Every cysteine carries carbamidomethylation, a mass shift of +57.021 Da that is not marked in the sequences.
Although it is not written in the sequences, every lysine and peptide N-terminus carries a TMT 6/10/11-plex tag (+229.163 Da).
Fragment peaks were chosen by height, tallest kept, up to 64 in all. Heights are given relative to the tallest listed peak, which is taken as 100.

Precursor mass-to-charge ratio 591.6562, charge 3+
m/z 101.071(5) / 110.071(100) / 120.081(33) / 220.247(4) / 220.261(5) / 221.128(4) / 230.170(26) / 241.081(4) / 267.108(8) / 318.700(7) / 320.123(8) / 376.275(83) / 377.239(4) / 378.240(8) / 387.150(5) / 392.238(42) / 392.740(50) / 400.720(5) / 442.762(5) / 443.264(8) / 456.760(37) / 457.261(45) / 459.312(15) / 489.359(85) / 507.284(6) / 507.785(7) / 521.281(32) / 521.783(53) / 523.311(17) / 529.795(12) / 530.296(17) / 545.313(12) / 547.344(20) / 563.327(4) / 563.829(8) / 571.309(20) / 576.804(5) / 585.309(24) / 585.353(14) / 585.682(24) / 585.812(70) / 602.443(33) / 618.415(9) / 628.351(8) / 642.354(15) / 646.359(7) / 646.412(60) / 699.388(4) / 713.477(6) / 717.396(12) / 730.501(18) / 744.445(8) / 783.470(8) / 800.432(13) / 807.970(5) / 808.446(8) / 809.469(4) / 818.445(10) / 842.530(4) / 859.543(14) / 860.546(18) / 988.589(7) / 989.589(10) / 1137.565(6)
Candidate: DTVTATFGDLM[Oxidation]K, high, 99%
Formula: C72[13C]8H131N15[15N]2O25S; Mass error: +2.0 ppm; Backbone bonds with an ion: 8 of 11; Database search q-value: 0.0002; Measured neutral mass: 1771.947 Da; Order taken from the database: D1-V3, G8-D9
Assignments:
m/z 101.071(5) "?" / 110.071(100) "?" / 120.081(33) "imm(F)" / 220.247(4) "?" / 220.261(5) "?" / 221.128(4) "?" / 230.170(26) "tag ion" / 241.081(4) "?" / 267.108(8) "?" / 318.700(7) "y3++" / 320.123(8) "?" / 376.275(83) "y1" / 377.239(4) "?" / 378.240(8) "?" / 387.150(5) "?" / 392.238(42) "?" / 392.740(50) "?" / 400.720(5) "?" / 442.762(5) "?" / 443.264(8) "?" / 456.760(37) "?" / 457.261(45) "?" / 459.312(15) "y2-CH4SO" / 489.359(85) "?" / 507.284(6) "?" / 507.785(7) "?" / 521.281(32) "?" / 521.783(53) "?" / 523.311(17) "y2" / 529.795(12) "?" / 530.296(17) "?" / 545.313(12) "b3" / 547.344(20) "?" / 563.327(4) "?" / 563.829(8) "?" / 571.309(20) "?" / 576.804(5) "?" / 585.309(24) "?" / 585.353(14) "?" / 585.682(24) "?" / 585.812(70) "?" / 602.443(33) "?" / 618.415(9) "?" / 628.351(8) "b4-H2O" / 642.354(15) "?" / 646.359(7) "b4" / 646.412(60) "?" / 699.388(4) "b5-H2O" / 713.477(6) "?" / 717.396(12) "b5" / 730.501(18) "?" / 744.445(8) "y5-CH4SO" / 783.470(8) "?" / 800.432(13) "b6-H2O" / 807.970(5) "?" / 808.446(8) "y5" / 809.469(4) "?" / 818.445(10) "b6" / 842.530(4) "?" / 859.543(14) "?" / 860.546(18) "?" / 988.589(7) "?" / 989.589(10) "?" / 1137.565(6) "b9"

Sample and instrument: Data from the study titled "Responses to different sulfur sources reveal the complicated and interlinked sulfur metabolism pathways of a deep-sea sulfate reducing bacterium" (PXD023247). The sample was sourced from Oceanidesulfovibrio marinus. Sample conditions: run type: fraction series; strain: CS1; material: cells. Proteins were proteolysed with trypsin. Run on Q Exactive Plus, fragmented with HCD.